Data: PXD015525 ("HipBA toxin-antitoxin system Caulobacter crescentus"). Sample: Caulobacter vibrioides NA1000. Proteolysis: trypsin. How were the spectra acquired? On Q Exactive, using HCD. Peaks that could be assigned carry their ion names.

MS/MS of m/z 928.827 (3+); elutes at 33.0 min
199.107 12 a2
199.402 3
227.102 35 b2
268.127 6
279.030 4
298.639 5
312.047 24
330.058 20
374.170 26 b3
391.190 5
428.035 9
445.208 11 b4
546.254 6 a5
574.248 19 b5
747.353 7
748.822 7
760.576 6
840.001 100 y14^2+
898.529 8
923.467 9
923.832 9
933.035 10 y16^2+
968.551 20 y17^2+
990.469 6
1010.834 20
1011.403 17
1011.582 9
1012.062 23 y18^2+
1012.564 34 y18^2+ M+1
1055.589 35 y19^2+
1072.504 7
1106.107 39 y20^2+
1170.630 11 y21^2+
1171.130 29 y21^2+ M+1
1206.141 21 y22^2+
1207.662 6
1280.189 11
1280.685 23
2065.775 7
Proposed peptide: PEFAETSSAADPLITLVPDRWVTLR
Confidence in the match: 0.90
Other candidates: none close
Chemical formula: C126H198N32O39
Backbone bonds with an ion: 9 of 24
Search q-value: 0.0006
Species: Caulobacter vibrioides
Measured neutral mass: 2783.459 Da
Residues whose order the peaks leave open: P1-E2, A10-D11, P12-R25